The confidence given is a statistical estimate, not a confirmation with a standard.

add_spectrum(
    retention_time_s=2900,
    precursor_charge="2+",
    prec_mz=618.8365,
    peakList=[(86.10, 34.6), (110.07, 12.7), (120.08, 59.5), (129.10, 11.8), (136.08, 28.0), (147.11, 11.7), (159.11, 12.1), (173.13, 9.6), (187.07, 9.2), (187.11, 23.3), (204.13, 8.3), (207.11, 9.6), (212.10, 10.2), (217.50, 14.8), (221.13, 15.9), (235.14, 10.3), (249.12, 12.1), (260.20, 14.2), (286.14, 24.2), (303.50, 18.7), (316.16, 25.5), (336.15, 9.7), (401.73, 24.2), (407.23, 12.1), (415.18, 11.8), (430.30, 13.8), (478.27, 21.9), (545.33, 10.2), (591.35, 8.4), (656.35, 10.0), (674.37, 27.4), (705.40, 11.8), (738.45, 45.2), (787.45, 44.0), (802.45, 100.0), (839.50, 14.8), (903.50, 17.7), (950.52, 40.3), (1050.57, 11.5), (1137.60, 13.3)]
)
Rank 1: VSFTPNIAM[+15.9949]IK (prob. 99%)
Molecular formula: C56H93N13O16S; Monoisotopic mass: 1235.6584 Da; Mass error: +0.0 ppm; Intensity explained: 63%; From protein: Cullin-2 (Cul2, Q9V9R2); Protein's organism: Drosophila melanogaster; Observed mass: 1235.658 Da
Peak identities:
imm. L/I: 86.10
imm. F: 120.08
y1-H2O: 129.10
y1: 147.11
a2: 159.11
b2: 187.11
int PN: 212.10
int FT-CO: 221.13
int FT: 249.12
y2: 260.20
b3-H2O: 316.16
int SFT: 336.15
y7++: 401.73
y3: 407.23
y4: 478.27
y5: 591.35
y6: 705.40
y7-CH4SO: 738.45
y7: 802.45
y8-CH4SO: 839.50
y8: 903.50
y9: 1050.57
y10: 1137.60

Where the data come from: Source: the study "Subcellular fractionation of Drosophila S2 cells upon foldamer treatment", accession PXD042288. The material is from Drosophila melanogaster. The sample: material: cultured cells; medium: Schneider's Drosophila medium; time: 48 h. Enzyme: trypsin. The mass spectrometer used was Q Exactive HF, with HCD as the fragmentation method.